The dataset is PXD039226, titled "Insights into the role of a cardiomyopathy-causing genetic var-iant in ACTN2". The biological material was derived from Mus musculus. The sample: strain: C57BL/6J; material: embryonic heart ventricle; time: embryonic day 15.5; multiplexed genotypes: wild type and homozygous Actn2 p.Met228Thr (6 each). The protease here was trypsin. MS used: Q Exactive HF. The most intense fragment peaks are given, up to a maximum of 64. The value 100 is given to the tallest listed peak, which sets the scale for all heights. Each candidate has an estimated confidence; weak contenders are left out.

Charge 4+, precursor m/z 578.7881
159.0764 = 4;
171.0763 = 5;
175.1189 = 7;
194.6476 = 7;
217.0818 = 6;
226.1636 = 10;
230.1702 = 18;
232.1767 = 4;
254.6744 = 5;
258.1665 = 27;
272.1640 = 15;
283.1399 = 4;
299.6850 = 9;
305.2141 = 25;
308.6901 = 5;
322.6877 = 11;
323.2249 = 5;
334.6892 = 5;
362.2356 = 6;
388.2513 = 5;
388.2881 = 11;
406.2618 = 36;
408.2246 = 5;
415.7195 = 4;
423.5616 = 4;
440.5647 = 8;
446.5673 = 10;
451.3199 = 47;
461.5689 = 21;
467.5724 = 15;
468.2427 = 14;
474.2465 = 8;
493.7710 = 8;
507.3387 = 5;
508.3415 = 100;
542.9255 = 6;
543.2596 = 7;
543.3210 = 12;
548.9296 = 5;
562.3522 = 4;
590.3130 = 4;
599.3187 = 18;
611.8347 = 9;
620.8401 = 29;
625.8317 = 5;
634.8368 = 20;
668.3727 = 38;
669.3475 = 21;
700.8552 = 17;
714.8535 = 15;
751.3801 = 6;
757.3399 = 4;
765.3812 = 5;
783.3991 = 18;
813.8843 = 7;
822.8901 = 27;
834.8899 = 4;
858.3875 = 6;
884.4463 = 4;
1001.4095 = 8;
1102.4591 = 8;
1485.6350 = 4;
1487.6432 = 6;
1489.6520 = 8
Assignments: 451.3199 y1+ +K[TMTpro], 226.1636 y1++, 508.3415 y2+ +G, 254.6744 y2++, 668.3727 y3+ +C[Carbamidomethyl], 334.6892 y3++, 783.3991 y4+ +D, 884.4463 y5+ +T, 834.8899 y12++, 406.2618 b1+ +[TMTpro]-T, 543.3210 b2+ +H, 272.1640 b2++, 322.6877 b3++ +T, 415.7195 b5++ +GE, 493.7710 b6++ +R, 599.3187 b8++ +PN, 634.8368 b9++ +A, 423.5616 b9+++, 714.8535 b10++ +C[Carbamidomethyl], 765.3812 b11++ +T, 822.8901 b12++ +D, 548.9296 b12+++, 590.3130 b8-H2O++, 625.8317 b9-H2O++, 813.8843 b12-H2O++, 159.0764 internal-TG, 217.0818 internal-TD, 283.1399 internal-PNA, 305.2141 tag ion
Proposed sequence: [TMTpro]-THTGERPNAC[Carbamidomethyl]TDC[Carbamidomethyl]GK[TMTpro] [99%]
PTMs: a TMTpro tag on the N-terminus, carbamidomethylation on C10, carbamidomethylation on C13 and a TMTpro tag on K15; Error: -2.7 ppm; Backbone bonds with an ion: 12 of 14; Protein: Zinc finger protein 787 (Znf787, Q8BIF9); Residues: 87-101; Protein's organism: Mus musculus; Observed mass: 2311.123 Da